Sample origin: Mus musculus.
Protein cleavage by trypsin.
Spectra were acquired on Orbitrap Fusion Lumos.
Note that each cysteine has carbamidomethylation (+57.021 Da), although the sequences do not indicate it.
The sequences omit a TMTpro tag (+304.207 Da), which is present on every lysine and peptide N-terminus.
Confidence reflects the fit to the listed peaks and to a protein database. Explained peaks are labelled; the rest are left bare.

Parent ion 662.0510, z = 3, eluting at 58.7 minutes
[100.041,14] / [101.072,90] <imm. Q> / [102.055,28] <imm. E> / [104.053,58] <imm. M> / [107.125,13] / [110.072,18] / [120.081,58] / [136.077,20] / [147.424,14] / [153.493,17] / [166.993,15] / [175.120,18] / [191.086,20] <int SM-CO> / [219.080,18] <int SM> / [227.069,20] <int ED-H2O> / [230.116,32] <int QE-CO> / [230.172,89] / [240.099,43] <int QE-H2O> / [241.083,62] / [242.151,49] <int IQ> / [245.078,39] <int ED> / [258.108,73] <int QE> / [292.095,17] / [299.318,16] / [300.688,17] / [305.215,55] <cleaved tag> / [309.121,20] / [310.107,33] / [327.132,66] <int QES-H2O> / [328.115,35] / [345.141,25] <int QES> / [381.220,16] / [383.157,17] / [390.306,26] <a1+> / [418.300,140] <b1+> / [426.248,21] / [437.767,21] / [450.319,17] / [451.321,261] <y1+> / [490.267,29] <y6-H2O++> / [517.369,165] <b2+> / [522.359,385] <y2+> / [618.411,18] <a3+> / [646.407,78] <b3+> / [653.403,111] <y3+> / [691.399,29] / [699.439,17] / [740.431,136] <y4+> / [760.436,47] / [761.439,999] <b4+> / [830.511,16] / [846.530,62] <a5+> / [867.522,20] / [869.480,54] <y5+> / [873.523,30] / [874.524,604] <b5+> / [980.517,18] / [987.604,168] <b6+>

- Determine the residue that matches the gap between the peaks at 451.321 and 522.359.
  Peak-to-peak difference 71.038; matches alanine (A), residue mass 71.037.

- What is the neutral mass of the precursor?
  1983.131 Da, i.e. (m/z − 1.00728) × 3.

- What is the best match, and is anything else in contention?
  {"LVEDLIQESMAK": 0.99}

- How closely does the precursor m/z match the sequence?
  The theoretical m/z is 662.0475, which gives an error of +5.2 ppm.